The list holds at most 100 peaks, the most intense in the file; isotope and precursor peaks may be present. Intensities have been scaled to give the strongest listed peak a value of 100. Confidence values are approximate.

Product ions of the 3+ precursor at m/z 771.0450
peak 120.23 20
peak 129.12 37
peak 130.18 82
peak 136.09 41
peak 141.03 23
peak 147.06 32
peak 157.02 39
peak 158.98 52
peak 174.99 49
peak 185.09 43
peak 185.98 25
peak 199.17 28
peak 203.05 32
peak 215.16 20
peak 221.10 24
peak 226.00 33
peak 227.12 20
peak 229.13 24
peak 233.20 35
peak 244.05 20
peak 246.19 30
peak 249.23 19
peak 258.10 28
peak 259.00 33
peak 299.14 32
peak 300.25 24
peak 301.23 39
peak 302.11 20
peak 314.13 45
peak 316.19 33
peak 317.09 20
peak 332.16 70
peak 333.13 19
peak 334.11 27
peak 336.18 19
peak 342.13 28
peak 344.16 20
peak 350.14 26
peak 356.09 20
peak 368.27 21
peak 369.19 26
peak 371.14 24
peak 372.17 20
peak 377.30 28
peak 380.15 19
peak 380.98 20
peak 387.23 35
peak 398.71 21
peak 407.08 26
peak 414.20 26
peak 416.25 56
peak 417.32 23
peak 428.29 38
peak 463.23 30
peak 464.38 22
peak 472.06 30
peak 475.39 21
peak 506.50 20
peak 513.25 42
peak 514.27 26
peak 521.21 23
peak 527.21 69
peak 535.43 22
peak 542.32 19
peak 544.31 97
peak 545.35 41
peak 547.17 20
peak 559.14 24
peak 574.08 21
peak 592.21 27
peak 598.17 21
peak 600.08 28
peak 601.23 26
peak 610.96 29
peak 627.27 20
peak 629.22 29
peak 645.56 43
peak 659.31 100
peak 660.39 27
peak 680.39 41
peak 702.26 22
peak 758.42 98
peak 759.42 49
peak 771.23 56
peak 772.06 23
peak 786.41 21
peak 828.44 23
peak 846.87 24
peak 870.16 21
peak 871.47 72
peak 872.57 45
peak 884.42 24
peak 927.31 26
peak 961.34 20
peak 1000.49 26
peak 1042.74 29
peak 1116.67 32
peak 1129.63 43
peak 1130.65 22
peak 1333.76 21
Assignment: TTFLEAWEGM(+15.99)EELVDQGLVK (almost certain, 99%)
PTMs: oxidation on M10
Calculated monoisotopic mass: 2310.1090 Da
Mass error: +1.8 ppm
Protein match: Aldose reductase-related protein 2 (Akr1b8, P45377)
Position in protein: 136-155
Protein's organism: Mus musculus
Neutral mass: 2310.113 Da
Residues the ladder does not order: E5-E8, G9-M10, G17-L18
Identified fragments: y6 659.31, y7 758.42, y5 544.31, y8 871.47, b3-H2O or b6++ 332.16, y4 416.25, immonium W 158.98, a2 174.99, y7 isotope 759.42, y8 isotope 872.57, b2-H2O 185.09, y10 1129.63, y5 isotope 545.35, y1-H2O 129.12, b2 203.05, y1 147.06, y2 246.19, b4 463.23, b5 or b10++ 592.21, y6 isotope 660.39, y9 1000.49, b3 350.14, y2-NH3 229.13, b15++ 884.42, y10 isotope 1130.65, y12 1333.76

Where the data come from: Derived from Mus musculus. Instrument for these spectra: Orbitrap Fusion Lumos. Fragment masses are of low resolution, good to about 0.5 m/z.